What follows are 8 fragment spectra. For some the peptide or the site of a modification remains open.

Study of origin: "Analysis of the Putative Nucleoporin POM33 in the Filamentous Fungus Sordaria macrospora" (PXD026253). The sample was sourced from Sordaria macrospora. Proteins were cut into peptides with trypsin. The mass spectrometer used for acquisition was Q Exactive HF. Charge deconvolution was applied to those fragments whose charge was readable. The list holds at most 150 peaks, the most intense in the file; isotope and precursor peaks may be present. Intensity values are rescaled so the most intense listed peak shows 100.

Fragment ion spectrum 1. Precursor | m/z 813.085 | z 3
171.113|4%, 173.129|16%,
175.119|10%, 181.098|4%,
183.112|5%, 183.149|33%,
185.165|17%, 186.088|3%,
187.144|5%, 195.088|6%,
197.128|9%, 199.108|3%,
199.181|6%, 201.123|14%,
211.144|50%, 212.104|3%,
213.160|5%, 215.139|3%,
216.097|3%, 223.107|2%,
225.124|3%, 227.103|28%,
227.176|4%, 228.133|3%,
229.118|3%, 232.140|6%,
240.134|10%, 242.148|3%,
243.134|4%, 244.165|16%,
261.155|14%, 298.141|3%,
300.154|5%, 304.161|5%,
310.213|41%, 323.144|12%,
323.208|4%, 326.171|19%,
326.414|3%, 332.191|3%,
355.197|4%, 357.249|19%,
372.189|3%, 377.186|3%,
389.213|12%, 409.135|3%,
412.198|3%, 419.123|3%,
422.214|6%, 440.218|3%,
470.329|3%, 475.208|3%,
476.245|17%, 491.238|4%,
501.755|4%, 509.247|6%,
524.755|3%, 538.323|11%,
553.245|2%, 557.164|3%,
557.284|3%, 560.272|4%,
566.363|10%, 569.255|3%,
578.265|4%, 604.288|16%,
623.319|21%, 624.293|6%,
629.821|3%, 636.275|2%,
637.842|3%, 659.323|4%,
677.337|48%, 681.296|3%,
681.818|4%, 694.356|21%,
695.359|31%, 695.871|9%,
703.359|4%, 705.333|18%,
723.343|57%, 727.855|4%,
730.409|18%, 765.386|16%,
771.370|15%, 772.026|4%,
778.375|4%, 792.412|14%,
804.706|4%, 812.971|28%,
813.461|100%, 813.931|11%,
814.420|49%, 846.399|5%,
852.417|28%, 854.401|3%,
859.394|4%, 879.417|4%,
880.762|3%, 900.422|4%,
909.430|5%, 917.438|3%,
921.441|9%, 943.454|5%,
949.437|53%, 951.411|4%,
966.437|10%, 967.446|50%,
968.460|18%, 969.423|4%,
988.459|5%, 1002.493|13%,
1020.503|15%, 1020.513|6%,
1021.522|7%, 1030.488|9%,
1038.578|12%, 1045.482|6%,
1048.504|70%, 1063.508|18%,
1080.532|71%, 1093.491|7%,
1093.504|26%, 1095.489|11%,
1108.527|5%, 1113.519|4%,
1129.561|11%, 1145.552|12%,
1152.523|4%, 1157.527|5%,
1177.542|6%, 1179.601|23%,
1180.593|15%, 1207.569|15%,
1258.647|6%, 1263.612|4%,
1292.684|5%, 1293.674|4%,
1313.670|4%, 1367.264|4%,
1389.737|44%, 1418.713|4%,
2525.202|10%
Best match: unknown

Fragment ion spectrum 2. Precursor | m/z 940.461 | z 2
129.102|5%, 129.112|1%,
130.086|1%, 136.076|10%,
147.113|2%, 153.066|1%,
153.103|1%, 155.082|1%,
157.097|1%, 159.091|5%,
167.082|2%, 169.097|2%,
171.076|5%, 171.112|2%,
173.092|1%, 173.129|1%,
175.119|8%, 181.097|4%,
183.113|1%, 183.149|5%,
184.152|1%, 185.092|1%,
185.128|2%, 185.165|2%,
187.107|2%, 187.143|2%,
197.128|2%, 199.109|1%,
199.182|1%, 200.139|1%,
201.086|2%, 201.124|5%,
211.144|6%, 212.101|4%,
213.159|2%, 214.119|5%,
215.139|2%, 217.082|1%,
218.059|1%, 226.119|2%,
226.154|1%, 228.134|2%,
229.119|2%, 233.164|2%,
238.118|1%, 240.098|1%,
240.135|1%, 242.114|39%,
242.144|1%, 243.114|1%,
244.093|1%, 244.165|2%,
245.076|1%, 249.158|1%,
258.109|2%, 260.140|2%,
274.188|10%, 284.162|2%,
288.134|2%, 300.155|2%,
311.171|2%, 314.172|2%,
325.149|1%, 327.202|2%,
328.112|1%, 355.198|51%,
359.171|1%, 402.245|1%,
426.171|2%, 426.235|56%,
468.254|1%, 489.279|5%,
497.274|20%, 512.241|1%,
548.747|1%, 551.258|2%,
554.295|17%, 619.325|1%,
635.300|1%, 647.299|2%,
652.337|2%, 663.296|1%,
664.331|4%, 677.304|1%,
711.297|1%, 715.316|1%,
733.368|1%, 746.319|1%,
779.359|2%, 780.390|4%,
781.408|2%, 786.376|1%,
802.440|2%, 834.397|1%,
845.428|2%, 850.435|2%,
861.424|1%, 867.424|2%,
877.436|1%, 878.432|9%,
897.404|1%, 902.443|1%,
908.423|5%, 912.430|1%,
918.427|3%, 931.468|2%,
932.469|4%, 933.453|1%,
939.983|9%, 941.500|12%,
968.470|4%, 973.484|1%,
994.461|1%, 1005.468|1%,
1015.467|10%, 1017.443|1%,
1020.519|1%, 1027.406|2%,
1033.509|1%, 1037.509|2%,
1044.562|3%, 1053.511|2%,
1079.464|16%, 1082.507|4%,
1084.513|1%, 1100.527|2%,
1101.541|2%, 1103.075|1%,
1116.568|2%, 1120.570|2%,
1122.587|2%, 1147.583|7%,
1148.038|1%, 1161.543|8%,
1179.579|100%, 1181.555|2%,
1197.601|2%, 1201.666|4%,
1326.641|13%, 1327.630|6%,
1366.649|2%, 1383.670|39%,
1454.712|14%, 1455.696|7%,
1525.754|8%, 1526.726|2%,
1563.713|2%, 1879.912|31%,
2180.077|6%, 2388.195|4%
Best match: (fo)-AAALAAGFPNTSGAYSLNR [90%]
Calculated monoisotopic mass: 1878.9224 Da
Matched intensity: 58%
Cleavages seen: 15 of 18
Interpreted peaks: imm. Y (136.076) | b2-H2O (153.066) | b2 (171.076) | int. SL-CO (173.129) | y1 (175.119) | int. SL-H2O (183.113) | int. AL (185.128) | int. LN-CO (200.139) | int. SL (201.124) | int. PN (212.101) | a3 (214.119) | int. LN (228.134) | b3 (242.114) | a4 (327.202) | b4 (355.198) | int. FPN (359.171) | y3 (402.245) | b5 (426.235) | y4 (489.279) | b6 (497.274) | b7 (554.295) | y5 (652.337) | y7 (780.390) | y8 (867.424) | p-H2O²⁺ (931.468) | y9 (968.470) | y10 (1082.507) | b12 (1100.527) | y11-H2O (1161.543) | y11 (1179.579) | y12 (1326.641) | y13-NH3 (1366.649) | y13 (1383.670) | y14 (1454.712) | y15 (1525.754)

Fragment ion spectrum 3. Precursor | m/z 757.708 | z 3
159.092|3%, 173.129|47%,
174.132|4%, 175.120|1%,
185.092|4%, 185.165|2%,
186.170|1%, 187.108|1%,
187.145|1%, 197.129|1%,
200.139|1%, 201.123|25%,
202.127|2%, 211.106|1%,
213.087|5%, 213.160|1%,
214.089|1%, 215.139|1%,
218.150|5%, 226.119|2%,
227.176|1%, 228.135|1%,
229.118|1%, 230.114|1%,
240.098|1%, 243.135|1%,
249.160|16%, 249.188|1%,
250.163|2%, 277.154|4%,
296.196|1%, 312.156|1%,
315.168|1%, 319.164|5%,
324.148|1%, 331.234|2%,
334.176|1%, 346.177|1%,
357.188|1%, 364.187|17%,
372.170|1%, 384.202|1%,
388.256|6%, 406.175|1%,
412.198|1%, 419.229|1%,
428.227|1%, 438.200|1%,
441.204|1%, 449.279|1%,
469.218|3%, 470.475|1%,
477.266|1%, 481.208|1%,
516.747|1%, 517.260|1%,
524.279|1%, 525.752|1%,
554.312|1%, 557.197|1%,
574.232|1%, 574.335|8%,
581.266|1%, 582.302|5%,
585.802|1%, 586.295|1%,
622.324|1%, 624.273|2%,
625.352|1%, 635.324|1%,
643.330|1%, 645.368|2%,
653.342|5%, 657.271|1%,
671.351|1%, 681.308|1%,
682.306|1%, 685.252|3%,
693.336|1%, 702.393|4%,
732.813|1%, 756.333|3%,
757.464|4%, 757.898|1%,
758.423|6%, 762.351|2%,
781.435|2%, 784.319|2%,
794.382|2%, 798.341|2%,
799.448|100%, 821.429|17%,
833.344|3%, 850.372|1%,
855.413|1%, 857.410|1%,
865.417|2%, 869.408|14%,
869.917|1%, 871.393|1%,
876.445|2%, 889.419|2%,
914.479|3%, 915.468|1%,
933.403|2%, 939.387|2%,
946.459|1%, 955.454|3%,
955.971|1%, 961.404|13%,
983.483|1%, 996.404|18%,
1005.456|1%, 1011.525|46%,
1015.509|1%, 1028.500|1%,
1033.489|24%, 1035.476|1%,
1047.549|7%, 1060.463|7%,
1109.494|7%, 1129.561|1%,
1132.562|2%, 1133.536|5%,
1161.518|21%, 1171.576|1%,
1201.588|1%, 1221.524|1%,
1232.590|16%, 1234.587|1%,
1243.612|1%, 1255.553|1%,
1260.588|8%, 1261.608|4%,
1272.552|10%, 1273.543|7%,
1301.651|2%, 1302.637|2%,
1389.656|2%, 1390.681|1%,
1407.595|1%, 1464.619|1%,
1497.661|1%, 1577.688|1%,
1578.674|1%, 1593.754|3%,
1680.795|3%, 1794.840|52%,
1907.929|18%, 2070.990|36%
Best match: TVYIGGSGFEQVPDPGAWGLAK and a sodium ion in place of a proton (+21.982 Da), position not fixed by the fragments [90%]
Interpreted peaks: imm. W (159.092) | a2 (173.129) | a2 13C (174.132) | int. PD-CO (185.092) | int. VP (197.129) | y2-H2O (200.139) | b2 (201.123) | b2 13C (202.127) | int. PD (213.087) | int. PD 13C (214.089) | y2 (218.150) | int. PGA (226.119) | int. QV (228.135) | int. YI-CO (249.160) | int. YI-CO 13C (250.163) | int. YI (277.154) | int. VPD (312.156) | int. IGGS (315.168) | y3 (331.234) | int. YIG (334.176) | b3-H2O (346.177) | b3 (364.187) | y4 (388.256) | int. PGAW (412.198) | int. AWGL (428.227) | int. PDPGA (438.200) | a4 (449.279) | int. PGAWG (469.218) | b4 (477.266) | y5 (574.335) | int. PGAWGL (582.302) | int. PDPGAW (624.273) | y6 (645.368) | y7 (702.393) | y8 (799.448) | y17²⁺ (869.408) | y17²⁺ 13C (869.917) | y18-NH3²⁺ (889.419) | y9 (914.479) | y10 (1011.525) | b11 (1161.518) | a12 (1232.590) | b12 (1260.588) | y15 (1593.754) | y16 (1680.795) | y18 (1794.840) | y19 (1907.929) | y20 (2070.990)

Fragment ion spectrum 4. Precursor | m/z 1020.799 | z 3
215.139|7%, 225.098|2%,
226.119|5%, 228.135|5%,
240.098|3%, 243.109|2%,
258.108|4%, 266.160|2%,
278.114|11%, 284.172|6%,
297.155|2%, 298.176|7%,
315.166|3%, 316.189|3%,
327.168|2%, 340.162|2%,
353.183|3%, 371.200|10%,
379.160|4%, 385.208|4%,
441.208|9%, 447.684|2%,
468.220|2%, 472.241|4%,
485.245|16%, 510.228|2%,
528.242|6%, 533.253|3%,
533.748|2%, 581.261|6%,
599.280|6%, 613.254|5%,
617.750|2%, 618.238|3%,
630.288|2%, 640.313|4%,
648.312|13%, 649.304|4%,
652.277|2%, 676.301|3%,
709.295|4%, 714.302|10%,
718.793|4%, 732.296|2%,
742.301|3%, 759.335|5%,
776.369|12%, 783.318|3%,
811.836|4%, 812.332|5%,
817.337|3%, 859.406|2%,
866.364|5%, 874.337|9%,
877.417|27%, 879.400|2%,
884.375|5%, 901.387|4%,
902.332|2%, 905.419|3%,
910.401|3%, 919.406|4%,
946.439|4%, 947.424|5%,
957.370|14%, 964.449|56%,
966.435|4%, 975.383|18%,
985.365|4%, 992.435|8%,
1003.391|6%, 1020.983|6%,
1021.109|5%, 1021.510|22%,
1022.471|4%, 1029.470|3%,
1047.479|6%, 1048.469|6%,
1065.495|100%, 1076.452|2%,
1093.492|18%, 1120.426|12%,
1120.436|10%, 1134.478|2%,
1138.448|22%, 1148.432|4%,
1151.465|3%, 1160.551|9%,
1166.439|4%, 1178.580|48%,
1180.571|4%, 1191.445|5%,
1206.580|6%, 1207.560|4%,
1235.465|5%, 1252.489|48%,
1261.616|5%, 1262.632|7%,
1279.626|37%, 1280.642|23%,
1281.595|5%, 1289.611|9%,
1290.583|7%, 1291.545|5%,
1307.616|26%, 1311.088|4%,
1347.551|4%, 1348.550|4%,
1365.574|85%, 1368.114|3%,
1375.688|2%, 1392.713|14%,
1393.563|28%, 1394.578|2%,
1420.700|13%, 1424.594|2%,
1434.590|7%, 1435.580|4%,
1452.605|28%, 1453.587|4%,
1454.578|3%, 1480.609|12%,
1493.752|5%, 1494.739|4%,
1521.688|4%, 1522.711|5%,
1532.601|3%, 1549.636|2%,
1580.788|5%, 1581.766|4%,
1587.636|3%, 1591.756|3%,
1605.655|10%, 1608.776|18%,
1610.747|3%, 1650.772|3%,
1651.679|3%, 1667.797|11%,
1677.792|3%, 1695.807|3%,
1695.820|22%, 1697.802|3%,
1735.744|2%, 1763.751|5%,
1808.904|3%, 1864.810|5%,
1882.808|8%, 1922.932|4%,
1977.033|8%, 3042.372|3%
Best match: TPQNSADC(cam)TYNLSS(fo)TLTLTSTQYNSHK [60%]; TPQNSADC(cam)TYNLS(fo)STLTLTSTQYNSHK [20%]; PTQNSADC(cam)TYNLSS(fo)TLTLTSTQYNSHK [5%]
Interpreted peaks under the best match: int. TL (215.139) | int. SH (225.098) | int. PQ (226.119) | int. NL (228.135) | int. QN (243.109) | y2-H2O (266.160) | int. YN (278.114) | y2 (284.172) | int. NLS-H2O (297.155) | int. TLT-H2O (298.176) | int. NLS (315.166) | int. TLT (316.189) | b3 (327.168) | int. PQN (340.162) | y3 (371.200) | int. TYN (379.160) | b4 (441.208) | y4-NH3 (468.220) | y4 (485.245) | b5-H2O (510.228) | b5 (528.242) | y9²⁺ (533.253) | b6-H2O (581.261) | b6 (599.280) | int. PQNSAD (613.254) | y11²⁺ (640.313) | y5 (648.312) | b7 (714.302) | y6-NH3 (759.335) | y6 (776.369) | y7-H2O (859.406) | b8 (874.337) | y7 (877.417) | y8-H2O (946.439) | y8-NH3 (947.424) | b9-H2O (957.370) | y8 (964.449) | b9 (975.383) | y9-H2O (1047.479) | y9-NH3 (1048.469) | y9 (1065.495) | b10-H2O (1120.436) | b10 (1138.448) | y10 (1178.580) | b11-NH3 (1235.465) | b11 (1252.489) | y11-H2O (1261.616) | y11 (1279.626) | b12-H2O (1347.551) | b12-NH3 (1348.550) | b12 (1365.574) | y12-NH3 (1375.688) | y12 (1392.713) | b13-H2O (1434.590) | b13 (1452.605) | y13 (1493.752) | b14-H2O (1549.636) | y14-NH3 (1591.756) | y14 (1608.776) | y15-H2O (1677.792) | y15 (1695.820) | b16-H2O (1763.751) | y16 (1808.904) | b17-H2O (1864.810) | b17 (1882.808) | y17 (1922.932)

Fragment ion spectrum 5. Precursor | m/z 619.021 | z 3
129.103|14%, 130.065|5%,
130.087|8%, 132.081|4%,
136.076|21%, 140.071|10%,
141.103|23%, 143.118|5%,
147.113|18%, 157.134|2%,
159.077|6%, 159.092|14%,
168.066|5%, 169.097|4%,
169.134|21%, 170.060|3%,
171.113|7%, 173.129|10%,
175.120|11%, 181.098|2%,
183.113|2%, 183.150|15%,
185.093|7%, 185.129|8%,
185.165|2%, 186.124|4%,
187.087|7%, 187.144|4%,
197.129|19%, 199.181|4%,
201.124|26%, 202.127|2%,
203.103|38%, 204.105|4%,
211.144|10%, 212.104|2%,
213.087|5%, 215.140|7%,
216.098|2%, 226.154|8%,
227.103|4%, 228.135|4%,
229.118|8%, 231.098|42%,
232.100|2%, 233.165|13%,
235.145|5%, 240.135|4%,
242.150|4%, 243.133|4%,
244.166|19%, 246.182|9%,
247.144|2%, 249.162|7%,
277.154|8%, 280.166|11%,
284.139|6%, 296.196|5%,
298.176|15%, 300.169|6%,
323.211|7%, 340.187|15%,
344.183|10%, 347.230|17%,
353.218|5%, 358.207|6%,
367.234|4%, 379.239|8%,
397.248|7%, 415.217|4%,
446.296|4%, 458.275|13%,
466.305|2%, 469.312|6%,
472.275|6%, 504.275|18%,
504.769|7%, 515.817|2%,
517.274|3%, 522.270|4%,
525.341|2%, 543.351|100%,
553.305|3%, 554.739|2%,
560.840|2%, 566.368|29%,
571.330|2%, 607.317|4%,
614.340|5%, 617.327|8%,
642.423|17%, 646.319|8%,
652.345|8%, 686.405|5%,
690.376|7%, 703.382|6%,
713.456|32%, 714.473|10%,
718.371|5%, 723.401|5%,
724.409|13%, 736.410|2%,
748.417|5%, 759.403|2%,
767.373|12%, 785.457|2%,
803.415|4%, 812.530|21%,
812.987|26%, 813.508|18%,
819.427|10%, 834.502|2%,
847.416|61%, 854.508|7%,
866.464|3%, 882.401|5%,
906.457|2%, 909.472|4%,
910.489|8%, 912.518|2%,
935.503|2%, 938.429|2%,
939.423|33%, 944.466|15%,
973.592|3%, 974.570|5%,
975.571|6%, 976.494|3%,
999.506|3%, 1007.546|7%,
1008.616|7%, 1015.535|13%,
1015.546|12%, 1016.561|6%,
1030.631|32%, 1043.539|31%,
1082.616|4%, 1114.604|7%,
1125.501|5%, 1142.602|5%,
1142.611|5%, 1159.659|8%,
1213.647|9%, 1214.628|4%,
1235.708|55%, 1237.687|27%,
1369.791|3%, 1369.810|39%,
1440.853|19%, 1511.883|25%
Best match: TELAAPIEPVVAVPVTVK with a sodium ion in place of a proton (+21.982 Da) (unlocalised) [90%]
Interpreted peaks: y1-H2O (129.103) | y1-NH3 (130.087) | y1 (147.113) | a2 (203.103) | a2 13C (204.105) | b2-H2O (213.087) | y4-NH3²⁺ (215.140) | b2 (231.098) | b2 13C (232.100) | int. AAP (240.135) | y2 (246.182) | int. PVT-H2O (280.166) | int. PVV (296.196) | int. PVT (298.176) | b3 (344.183) | y3 (347.230) | int. LAAP (353.218) | int. PVVA (367.234) | int. VPVT (397.248) | b4 (415.217) | y4 (446.296) | int. PVVAV (466.305) | y5-H2O (525.341) | y5 (543.351) | y11-H2O²⁺ (571.330) | y6 (642.423) | y7 (713.456) | y8 (812.530) | y16²⁺ (812.987) | a8 (819.427) | b8 (847.416) | b9 (944.466) | a10 (1015.546) | b10 (1043.539) | b11 (1142.611) | b12 (1213.647) | y13 (1369.810) | y14 (1440.853) | y15 (1511.883)

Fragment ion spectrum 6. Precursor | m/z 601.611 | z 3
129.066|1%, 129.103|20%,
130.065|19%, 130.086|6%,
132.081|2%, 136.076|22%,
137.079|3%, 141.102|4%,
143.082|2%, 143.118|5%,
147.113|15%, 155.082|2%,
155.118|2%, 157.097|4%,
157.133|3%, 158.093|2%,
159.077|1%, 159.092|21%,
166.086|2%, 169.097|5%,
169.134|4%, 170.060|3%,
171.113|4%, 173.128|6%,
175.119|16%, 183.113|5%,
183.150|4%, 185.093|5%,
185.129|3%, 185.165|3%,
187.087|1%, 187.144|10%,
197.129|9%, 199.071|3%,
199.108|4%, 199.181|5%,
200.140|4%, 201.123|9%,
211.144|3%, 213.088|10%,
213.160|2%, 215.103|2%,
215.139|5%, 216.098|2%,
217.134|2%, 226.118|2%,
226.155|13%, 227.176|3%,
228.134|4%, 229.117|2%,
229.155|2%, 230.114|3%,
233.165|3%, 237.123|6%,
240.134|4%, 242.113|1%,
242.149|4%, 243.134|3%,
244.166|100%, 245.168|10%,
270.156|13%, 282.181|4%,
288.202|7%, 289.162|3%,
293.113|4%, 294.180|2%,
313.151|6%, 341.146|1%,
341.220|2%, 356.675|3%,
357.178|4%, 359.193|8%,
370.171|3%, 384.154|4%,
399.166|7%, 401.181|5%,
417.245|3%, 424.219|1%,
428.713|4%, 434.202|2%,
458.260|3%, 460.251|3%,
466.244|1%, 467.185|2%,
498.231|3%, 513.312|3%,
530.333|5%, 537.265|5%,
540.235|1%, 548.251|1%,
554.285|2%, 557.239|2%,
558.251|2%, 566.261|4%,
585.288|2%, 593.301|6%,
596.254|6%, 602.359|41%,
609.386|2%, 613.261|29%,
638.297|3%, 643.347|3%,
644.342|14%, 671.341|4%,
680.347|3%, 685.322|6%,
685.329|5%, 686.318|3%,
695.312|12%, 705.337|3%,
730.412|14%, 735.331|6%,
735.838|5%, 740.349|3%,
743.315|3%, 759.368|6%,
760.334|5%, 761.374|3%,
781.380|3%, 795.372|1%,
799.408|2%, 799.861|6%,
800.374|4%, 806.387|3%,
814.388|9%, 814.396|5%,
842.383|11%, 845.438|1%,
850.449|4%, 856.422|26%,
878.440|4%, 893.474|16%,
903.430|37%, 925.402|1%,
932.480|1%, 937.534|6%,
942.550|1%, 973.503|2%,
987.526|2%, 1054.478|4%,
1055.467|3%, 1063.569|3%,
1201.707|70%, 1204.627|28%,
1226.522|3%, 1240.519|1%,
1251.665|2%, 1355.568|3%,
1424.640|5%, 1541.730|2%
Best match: (cam)-VGPDMWGFPDWVDPK [35%]; VGPDM(cam)WGFPDWVDPK [25%]; VGPD(cam)MWGFPDWVDPK [10%]
Interpreted peaks under the best match: a1 (129.103) | y1-NH3 (130.086) | y1 (147.113) | b1 (157.097) | imm. W (159.092) | y2-H2O (226.155) | y2 (244.166) | y2 13C (245.168) | y3 (359.193) | int. PDW (399.166) | int. DWV (401.181) | y7²⁺ (428.713) | y4 (458.260) | int. PDWV (498.231) | b5 (557.239) | int. PDWVD (613.261) | y5 (644.342) | b6 (743.315) | y6 (759.368) | y7 (856.422)

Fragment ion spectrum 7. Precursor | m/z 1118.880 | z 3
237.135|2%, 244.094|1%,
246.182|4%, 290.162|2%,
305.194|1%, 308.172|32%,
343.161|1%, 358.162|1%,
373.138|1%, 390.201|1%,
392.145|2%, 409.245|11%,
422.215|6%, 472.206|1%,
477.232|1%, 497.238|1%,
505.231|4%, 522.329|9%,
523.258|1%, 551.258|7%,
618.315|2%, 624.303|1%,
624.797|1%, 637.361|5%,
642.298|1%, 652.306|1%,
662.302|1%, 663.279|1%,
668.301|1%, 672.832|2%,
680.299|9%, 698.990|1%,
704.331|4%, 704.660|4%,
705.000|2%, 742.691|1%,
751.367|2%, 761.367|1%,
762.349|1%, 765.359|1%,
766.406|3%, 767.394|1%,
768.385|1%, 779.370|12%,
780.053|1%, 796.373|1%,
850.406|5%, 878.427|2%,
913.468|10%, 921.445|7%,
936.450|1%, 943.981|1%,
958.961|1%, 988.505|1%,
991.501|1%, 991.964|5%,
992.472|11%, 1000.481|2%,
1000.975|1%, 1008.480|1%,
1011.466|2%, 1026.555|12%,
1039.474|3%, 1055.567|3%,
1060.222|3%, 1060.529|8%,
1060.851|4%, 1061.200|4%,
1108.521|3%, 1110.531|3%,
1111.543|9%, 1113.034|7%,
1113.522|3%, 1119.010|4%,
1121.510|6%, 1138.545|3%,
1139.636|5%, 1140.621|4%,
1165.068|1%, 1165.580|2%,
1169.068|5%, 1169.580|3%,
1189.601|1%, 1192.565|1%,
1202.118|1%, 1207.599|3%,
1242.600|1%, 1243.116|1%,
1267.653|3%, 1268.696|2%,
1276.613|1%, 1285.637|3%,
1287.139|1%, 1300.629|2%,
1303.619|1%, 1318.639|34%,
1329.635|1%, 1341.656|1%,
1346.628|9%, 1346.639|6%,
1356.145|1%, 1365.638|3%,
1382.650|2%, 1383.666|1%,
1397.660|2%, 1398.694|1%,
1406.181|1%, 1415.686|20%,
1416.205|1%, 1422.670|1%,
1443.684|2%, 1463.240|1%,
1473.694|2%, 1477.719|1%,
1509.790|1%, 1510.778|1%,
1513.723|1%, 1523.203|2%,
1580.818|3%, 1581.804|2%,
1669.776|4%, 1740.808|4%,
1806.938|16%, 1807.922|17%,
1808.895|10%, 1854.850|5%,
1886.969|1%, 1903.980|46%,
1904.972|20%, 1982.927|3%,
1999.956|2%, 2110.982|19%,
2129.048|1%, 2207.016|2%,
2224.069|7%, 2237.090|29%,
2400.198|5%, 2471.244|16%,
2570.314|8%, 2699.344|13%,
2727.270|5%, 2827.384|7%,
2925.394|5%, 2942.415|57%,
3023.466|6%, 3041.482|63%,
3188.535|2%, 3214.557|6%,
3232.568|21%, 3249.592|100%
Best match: no peptide assigned

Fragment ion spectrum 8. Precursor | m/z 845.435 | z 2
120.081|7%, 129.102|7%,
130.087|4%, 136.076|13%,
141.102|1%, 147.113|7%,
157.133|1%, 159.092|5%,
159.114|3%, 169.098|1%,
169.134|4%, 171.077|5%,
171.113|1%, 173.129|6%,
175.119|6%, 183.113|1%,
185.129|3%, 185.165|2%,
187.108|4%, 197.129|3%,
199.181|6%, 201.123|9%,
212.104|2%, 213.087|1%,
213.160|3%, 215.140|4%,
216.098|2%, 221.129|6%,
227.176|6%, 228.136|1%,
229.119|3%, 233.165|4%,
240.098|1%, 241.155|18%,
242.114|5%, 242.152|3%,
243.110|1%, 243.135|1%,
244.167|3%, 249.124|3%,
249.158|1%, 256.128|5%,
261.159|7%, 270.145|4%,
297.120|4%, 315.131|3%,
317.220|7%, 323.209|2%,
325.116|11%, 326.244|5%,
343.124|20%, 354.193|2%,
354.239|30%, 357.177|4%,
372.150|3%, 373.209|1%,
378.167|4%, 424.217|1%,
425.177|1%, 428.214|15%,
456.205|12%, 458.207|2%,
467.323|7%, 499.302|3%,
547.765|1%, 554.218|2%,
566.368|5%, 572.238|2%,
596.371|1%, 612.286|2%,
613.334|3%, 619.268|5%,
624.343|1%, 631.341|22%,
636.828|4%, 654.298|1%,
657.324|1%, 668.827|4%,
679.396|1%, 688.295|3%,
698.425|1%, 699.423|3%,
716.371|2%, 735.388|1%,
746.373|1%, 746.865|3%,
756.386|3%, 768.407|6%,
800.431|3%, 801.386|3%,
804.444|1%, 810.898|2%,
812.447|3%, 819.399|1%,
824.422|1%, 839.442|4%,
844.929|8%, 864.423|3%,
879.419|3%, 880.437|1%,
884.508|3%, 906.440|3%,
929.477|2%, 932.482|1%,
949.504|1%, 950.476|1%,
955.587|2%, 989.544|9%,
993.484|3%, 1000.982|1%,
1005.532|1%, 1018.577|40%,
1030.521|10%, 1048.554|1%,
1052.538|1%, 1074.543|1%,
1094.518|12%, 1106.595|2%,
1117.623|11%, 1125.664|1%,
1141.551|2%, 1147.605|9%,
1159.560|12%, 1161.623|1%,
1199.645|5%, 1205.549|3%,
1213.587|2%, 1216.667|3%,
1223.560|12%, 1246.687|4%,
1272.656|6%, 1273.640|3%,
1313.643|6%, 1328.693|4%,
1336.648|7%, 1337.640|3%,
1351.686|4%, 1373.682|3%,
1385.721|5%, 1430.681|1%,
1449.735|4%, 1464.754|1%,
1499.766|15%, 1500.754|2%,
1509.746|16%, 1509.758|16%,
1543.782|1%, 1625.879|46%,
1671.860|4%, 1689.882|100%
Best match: (fo)-LVLLETEEM(ox)RDGIK [85%]
Calculated monoisotopic mass: 1688.8655 Da
Matched intensity: 33%
Cleavages seen: 10 of 13
Interpreted peaks: y1-H2O (129.102) | y1-NH3 (130.087) | y1 (147.113) | a2 (213.160) | b2 (241.155) | y3 (317.220) | a3 (326.244) | b3 (354.239) | b4 (467.323) | y9²⁺ (547.765) | b5 (596.371) | y10²⁺ (612.286) | y11-CH4SO²⁺ (636.828) | y11²⁺ (668.827) | b6-H2O (679.396) | y12-H2O²⁺ (716.371) | y6 (735.388) | y7-CH4SO (800.431) | y7 (864.423) | y8-CH4SO (929.477) | y8 (993.484) | y9-CH4SO (1030.521) | y9 (1094.518) | y10-CH4SO (1159.560) | y10-H2O (1205.549) | y10 (1223.560) | y11 (1336.648) | b11 (1373.682) | b12 (1430.681) | y12 (1449.735) | b13 (1543.782) | p (1689.882)